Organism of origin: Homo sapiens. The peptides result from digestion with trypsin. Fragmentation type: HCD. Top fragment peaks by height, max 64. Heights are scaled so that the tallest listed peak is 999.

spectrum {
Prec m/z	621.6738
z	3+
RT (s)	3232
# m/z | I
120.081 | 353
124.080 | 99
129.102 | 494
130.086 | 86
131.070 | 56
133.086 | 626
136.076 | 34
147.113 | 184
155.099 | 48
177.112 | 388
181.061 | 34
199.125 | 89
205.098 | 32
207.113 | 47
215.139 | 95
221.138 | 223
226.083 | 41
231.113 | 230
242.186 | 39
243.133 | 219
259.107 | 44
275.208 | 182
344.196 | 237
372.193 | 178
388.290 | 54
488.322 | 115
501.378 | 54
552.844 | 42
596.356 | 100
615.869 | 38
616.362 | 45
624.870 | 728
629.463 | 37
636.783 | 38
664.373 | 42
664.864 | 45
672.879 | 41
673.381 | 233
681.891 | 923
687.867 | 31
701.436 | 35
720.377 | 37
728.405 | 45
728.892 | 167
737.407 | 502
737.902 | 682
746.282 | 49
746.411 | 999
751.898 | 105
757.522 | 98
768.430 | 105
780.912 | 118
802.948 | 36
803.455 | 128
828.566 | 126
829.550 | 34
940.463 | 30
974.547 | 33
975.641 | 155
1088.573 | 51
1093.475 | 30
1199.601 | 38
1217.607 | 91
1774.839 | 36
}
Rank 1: [Gln->pyro-Glu]-QFIENGSEFAQKLLKK
Est. probability: 0.99
Share of listed intensity explained: 71%
Measured neutral mass: 1862.000 Da
Order taken from the database: Q1-F2
Annotated peaks:
120.081 immonium F
129.102 y1-H2O
130.086 y1-NH3
147.113 y1
215.139 int IE-CO
231.113 a2
242.186 int KL
243.133 int IE
259.107 b2
275.208 y2
344.196 a3
372.193 b3
388.290 y3
488.322 y8^2+
501.378 y4
552.844 y9^2+
596.356 y10^2+
615.869 y11-H2O^2+
616.362 y11-NH3^2+
624.870 y11^2+
629.463 y5
672.879 y12-H2O^2+
673.381 y12-NH3^2+
681.891 y12^2+
737.407 y13-H2O^2+
737.902 y13-NH3^2+
746.411 y13^2+
757.522 y6
802.948 y14^2+
828.566 y7
975.641 y8